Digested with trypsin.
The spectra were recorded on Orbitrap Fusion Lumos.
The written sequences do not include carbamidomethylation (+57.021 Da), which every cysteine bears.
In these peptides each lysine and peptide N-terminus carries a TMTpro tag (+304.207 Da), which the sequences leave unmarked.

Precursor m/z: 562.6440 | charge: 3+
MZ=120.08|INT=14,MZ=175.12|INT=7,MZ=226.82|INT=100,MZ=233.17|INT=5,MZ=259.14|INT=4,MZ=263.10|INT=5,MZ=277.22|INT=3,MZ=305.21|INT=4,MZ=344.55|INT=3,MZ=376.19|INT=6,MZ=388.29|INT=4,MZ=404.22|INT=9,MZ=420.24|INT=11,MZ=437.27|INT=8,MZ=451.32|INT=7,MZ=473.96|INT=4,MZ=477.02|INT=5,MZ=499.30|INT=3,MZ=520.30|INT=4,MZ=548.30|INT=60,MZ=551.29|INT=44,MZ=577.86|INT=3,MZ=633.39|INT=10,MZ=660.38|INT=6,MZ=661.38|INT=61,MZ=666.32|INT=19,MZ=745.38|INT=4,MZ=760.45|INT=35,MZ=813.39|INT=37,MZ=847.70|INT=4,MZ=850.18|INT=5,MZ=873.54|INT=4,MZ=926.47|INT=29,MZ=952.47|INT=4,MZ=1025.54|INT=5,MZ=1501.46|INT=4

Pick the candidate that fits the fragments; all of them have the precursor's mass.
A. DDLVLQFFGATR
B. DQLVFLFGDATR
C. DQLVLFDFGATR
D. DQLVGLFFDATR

C
b and y ions matched: 4 for A, 8 for B, 12 for C and 7 for D.

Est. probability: 0.99
Identified fragments: 175.12 -> y1; 404.22 -> y4; 551.29 -> y5; 666.32 -> y6; 813.39 -> y7; 926.47 -> y8; 1025.54 -> y9; 420.24 -> b1; 548.30 -> b2; 661.38 -> b3; 760.45 -> b4; 873.54 -> b5; 259.14 -> y2-17; 520.30 -> a2; 633.39 -> a3; 263.10 -> int FD; 376.19 -> int LFD; 120.08 -> imm F; 305.21 -> cleaved tag